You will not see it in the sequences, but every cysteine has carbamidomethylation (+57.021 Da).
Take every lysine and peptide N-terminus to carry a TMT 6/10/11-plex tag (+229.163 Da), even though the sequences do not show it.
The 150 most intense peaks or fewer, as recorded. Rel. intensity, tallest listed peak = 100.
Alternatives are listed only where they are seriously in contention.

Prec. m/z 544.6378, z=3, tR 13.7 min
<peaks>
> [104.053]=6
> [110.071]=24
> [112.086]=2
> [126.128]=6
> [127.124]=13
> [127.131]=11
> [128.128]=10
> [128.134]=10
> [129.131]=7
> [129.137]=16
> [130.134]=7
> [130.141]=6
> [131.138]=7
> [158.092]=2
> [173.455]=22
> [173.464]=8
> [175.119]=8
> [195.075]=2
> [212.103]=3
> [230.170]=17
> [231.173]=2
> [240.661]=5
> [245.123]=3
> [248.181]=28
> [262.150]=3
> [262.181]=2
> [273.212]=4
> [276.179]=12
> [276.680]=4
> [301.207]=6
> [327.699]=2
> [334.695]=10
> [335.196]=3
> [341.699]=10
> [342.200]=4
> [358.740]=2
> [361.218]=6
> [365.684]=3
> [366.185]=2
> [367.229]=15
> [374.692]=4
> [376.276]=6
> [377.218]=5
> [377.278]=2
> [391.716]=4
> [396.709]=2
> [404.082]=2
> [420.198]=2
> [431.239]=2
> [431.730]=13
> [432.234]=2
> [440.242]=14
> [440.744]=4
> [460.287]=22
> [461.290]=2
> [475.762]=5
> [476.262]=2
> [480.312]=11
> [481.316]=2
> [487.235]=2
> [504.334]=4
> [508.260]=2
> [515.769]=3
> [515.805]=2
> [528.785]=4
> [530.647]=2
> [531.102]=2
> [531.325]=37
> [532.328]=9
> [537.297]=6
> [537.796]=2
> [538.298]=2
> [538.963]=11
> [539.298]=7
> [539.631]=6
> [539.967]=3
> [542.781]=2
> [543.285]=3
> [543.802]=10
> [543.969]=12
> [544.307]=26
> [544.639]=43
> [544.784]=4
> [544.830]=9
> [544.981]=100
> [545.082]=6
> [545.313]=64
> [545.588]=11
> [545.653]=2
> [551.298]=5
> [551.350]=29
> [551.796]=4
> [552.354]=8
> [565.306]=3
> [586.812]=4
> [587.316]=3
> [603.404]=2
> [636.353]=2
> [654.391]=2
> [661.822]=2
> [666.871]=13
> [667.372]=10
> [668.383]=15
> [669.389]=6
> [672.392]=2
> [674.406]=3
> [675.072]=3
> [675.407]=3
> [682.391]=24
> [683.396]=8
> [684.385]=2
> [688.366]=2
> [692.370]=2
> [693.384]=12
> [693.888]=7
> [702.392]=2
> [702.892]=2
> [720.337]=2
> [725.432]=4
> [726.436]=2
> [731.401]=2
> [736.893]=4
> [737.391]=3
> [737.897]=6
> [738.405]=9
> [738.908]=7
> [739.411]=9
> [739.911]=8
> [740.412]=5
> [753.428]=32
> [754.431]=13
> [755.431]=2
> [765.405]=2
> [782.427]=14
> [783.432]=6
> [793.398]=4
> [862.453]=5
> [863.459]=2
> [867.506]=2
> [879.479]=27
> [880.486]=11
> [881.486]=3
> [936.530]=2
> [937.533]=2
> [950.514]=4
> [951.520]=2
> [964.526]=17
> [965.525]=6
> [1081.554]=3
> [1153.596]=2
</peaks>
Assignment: HLAMAPNHAVVSR
Assignment confidence: secure
Modifications: only the fixed ones; Monoisotopic mass: 1630.8929 Da; Intensity explained: 58%; Protein match: Lactotransferrin (LTF, P02788); Location: 609-621; Species: Homo sapiens; Precursor neutral mass: 1630.892 Da; Order taken from the database: none
Interpreted peaks:
175.119,y1
262.150,y2
361.218,y3
460.287,y4
531.325,y5
668.383,y6
334.695,y6²⁺
782.427,y7
391.716,y7²⁺
879.479,y8
440.242,y8²⁺
950.514,y9
475.762,y9²⁺
1081.554,y10
367.229,b1
480.312,b2
240.661,b2²⁺
551.350,b3
276.179,b3²⁺
682.391,b4
341.699,b4²⁺
753.428,b5
377.218,b5²⁺
964.526,b7
551.298,b8²⁺
586.812,b9²⁺
636.353,b10²⁺
158.092,y1-NH3
245.123,y2-NH3
765.405,y7-NH3
862.453,y8-NH3
431.239,y8-H2O²⁺
431.730,y8-NH3²⁺
542.781,b8-NH3²⁺
654.391,a4
725.432,a5
936.530,a7
538.963,precursor-NH3³⁺
544.639,precursor³⁺
212.103,int(PN)
420.198,int(APNH)
104.053,immonium M
110.071,immonium H
112.086,immonium R-NH3
230.170,whole tag
126.128,reporter ion
127.124,reporter ion
127.131,reporter ion
128.128,reporter ion
128.134,reporter ion
129.131,reporter ion
129.137,reporter ion
130.134,reporter ion
130.141,reporter ion
131.138,reporter ion
231.173,whole tag 13C
276.680,b3²⁺ 13C
335.196,y6²⁺ 13C
342.200,b4²⁺ 13C
432.234,y8-NH3²⁺ 13C
440.744,y8²⁺ 13C
461.290,y4 13C
476.262,y9²⁺ 13C
481.316,b2 13C
532.328,y5 13C
539.298,precursor-NH3³⁺ 13C
539.631,precursor-NH3³⁺ 13C2
539.967,precursor-NH3³⁺ 13C3
551.796,b8²⁺ 13C
552.354,b3 13C
587.316,b9²⁺ 13C
669.389,y6 13C
683.396,b4 13C
726.436,a5 13C
754.431,b5 13C
755.431,b5 13C2
783.432,y7 13C
863.459,y8-NH3 13C
880.486,y8 13C
881.486,y8 13C2
937.533,a7 13C
951.520,y9 13C
965.525,b7 13C

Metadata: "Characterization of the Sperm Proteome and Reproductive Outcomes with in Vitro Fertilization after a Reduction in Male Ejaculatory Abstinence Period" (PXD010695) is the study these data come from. The biological material was derived from Homo sapiens. Conditions of this sample: material: sperm from semen; clinical group: normal. Digested with trypsin. Mass spectrometer: Orbitrap Fusion. Fragmentation method: HCD.